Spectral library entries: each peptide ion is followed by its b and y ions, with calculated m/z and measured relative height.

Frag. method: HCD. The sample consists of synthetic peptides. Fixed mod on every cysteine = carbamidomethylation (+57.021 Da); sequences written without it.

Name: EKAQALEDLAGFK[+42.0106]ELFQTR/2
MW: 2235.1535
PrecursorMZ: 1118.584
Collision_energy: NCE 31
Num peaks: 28
175.119 10 y1
258.145 9 b2
276.167 10 y2
329.182 20 b3
404.225 13 y3
457.241 8 b4
528.278 7 b5
551.294 22 y4
641.362 10 b6
664.378 26 y5
770.404 3 b7
793.420 22 y6
885.431 15 b8
963.526 33 y7
998.515 9 b9
1054.063 4 y18^2
1069.552 11 b10
1110.594 23 y8
1126.574 2 b11
1167.616 100 y9
1238.653 85 y10
1351.737 50 y11
1466.764 50 y12
1595.806 63 y13
1708.891 37 y14
1779.928 29 y15
1907.986 4 y16
1979.023 5 y17

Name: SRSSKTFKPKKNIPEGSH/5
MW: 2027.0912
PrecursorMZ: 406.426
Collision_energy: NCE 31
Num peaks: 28
156.077 91 y1
243.109 20 y2
244.140 9 b2
263.616 100 y5^2
273.653 7 b5^2
300.130 64 y3
324.177 17 b6^2
331.172 9 b3
383.224 2 b10^3
397.711 5 b7^2
418.204 35 b4
425.923 15 b11^3
429.173 52 y4
461.759 31 b8^2
463.937 53 b12^3
494.940 4 y13^3
501.632 32 b13^3
510.285 3 b9^2
526.226 94 y5
546.299 47 b5
553.801 6 y10^2
574.333 8 b10^2
617.849 2 y11^2
638.380 8 b11^2
647.347 5 b6
695.402 8 b12^2
794.416 8 b7
922.510 7 b8

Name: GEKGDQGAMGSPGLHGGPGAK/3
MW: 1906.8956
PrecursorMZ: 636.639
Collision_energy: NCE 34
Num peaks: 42
147.113 25 y1
187.071 7 b2
218.150 5 y2
275.171 3 y3
312.167 39 y7^2
315.166 4 b3
368.709 5 y8^2
372.188 5 b4
372.224 7 y4
397.219 7 y9^2
429.246 15 y5
445.746 100 y10^2
466.201 4 b10^2
486.267 54 y6
487.215 11 b5
489.262 11 y11^2
517.773 5 y12^2
583.293 9 y13^2
618.811 4 y14^2
623.326 51 y7
647.322 9 y15^2
672.295 14 b7
711.351 5 y16^2
711.825 6 b15^2
736.410 7 y8
743.332 22 b8
768.865 6 y17^2
793.432 22 y9
797.376 14 y18^2
845.884 4 b19^2
861.423 8 y19^2
874.372 4 b9
881.402 5 b20^2
890.484 86 y10
931.394 10 b10
977.516 9 y11
1018.426 10 b11
1034.538 28 y12
1165.578 15 y13
1236.615 5 y14
1285.584 6 b14
1293.637 5 y15

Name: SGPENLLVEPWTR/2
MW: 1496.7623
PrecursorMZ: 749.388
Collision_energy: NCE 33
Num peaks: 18
175.119 14 y1
242.114 7 b3
276.167 4 y2
371.156 8 b4
462.246 3 y3
485.199 6 b5
559.299 80 y4
598.283 15 b6
677.362 6 y11^2
688.341 55 y5
711.367 5 b7
787.410 85 y6
810.436 2 b8
900.494 100 y7
1013.578 29 y8
1127.621 28 y9
1256.663 10 y10
1353.716 1 y11

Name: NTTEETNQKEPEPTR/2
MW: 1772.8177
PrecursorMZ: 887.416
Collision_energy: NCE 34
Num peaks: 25
175.119 11 y1
216.098 23 b2
317.146 2 b3
373.219 44 y3
446.188 5 b4
502.262 3 y4
549.781 2 y9^2
575.231 4 b5
599.315 100 y5
600.304 20 y10^2
664.826 6 y11^2
728.357 35 y6
729.347 10 y12^2
779.871 12 y13^2
830.395 3 y14^2
856.452 26 y7
918.380 3 b8
984.511 15 y8
1046.475 2 b9
1098.554 21 y9
1175.517 6 b10
1199.601 28 y10
1328.644 22 y11
1457.687 14 y12
1558.734 12 y13

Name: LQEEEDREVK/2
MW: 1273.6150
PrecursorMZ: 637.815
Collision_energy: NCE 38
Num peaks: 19
147.113 26 y1
242.150 46 b2
246.181 19 y2
371.193 7 b3
375.224 3 y3
452.722 2 y7^2
500.235 2 b4
515.228 2 b8^2
517.243 4 y8^2
531.325 28 y4
581.273 11 y9^2
646.352 18 y5
775.394 21 y6
900.406 6 b7
904.437 36 y7
1029.448 15 b8
1033.480 100 y8
1128.517 6 b9
1161.538 9 y9

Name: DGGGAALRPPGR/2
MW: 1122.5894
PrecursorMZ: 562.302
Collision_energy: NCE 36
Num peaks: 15
173.056 5 b2
175.119 21 y1
230.077 3 b3
232.140 1 y2
287.099 11 b4
329.193 15 y3
358.136 8 b5
426.246 42 y4
429.173 7 b6
447.767 2 y9^2
476.278 3 y10^2
504.789 100 y11^2
542.257 1 b7
698.358 13 b8
949.485 7 b11

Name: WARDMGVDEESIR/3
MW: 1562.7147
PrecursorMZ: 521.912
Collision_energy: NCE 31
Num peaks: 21
175.119 27 y1
288.203 6 y2
359.160 5 b6^2
374.677 2 y6^2
375.235 41 y3
408.695 3 b7^2
414.225 2 b3
466.208 7 b8^2
504.278 55 y4
529.252 6 b4
633.320 47 y5
653.806 9 y11^2
660.292 8 b5
689.325 33 y12^2
717.314 81 b6
748.347 100 y6
816.382 23 b7
847.416 5 y7
904.437 5 y8
931.409 16 b8
1060.452 2 b9